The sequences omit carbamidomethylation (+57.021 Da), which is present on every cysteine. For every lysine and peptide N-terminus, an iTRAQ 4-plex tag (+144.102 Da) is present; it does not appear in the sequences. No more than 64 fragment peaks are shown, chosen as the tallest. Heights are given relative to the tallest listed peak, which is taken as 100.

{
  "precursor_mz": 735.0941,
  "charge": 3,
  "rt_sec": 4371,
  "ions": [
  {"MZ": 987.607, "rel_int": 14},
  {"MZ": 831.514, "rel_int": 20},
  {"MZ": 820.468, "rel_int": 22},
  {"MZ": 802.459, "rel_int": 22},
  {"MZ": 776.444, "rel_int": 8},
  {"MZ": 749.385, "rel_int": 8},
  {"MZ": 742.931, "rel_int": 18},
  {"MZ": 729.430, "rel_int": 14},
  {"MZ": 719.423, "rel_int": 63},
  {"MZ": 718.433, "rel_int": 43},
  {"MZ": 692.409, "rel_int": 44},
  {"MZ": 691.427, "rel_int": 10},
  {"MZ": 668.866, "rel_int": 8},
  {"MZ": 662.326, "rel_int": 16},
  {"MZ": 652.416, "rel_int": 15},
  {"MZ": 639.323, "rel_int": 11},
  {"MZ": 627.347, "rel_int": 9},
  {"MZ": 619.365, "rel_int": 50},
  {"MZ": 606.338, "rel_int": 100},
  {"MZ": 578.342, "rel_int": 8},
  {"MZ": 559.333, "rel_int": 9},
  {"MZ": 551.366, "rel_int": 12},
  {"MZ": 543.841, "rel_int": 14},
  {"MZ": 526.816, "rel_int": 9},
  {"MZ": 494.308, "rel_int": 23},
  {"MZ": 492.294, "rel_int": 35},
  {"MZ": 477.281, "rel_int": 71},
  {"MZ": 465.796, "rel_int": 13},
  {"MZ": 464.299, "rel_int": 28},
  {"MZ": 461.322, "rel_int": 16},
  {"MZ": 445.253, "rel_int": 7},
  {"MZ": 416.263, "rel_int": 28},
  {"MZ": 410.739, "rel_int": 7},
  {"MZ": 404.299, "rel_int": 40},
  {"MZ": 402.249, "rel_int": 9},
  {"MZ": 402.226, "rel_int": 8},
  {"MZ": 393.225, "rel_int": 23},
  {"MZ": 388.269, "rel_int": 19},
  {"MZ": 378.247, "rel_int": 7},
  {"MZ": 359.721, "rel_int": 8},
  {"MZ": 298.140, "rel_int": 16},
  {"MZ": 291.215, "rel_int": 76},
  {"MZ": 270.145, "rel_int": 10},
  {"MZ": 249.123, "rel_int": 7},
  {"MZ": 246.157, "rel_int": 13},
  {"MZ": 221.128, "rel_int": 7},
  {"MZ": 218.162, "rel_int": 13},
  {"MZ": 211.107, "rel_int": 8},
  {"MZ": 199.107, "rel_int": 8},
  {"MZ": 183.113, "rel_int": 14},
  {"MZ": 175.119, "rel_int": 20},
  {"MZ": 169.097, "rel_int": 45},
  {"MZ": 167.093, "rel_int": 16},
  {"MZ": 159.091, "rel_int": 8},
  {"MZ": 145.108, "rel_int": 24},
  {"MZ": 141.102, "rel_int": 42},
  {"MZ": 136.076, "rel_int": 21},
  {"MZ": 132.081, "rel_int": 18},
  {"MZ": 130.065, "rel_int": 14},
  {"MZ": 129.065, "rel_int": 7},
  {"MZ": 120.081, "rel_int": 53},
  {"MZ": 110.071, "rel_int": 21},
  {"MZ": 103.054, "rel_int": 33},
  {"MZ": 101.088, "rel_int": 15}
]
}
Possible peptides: {"TFVNITPAEVGVLVGKDR": "firm"}
PTMs: only the fixed ones | Molecular formula: C94[13C]6H167N25[15N]2O28 | Calculated mass: 2202.2616 Da | Cleavages seen: 13 of 17 | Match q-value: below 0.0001 | Source protein: Profilin-1 (PFN1, P07737) | Precursor neutral mass: 2202.260 Da
Ions assigned:
m/z 120.081: F immonium
m/z 141.102: internal PA-CO
m/z 145.108: whole tag
m/z 169.097: internal PA
m/z 175.119: y1
m/z 199.107: internal TP
m/z 218.162: a1
m/z 246.157: b1
m/z 270.145: internal TPA
m/z 298.140: internal PAE
m/z 359.721: y5++
m/z 393.225: b2
m/z 416.263: y6++
m/z 445.253: internal GKD
m/z 464.299: a3
m/z 465.796: y7++
m/z 492.294: b3
m/z 494.308: y8++
m/z 543.841: y9++
m/z 578.342: a4
m/z 606.338: b4
m/z 619.365: y4
m/z 691.427: a5
m/z 692.409: y12++
m/z 718.433: y5
m/z 719.423: b5
m/z 742.931: y13++
m/z 802.459: b6-H2O
m/z 820.468: b6
m/z 831.514: y6
m/z 987.607: y8

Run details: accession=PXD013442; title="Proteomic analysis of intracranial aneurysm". The biological source of the sample is Homo sapiens. The sample: material: brain vessel tissue; groups in itraq mix: control and three intracranial aneurysm subgroups (pooled). Digested with trypsin. Instrument = LTQ Orbitrap; fragmentation = HCD.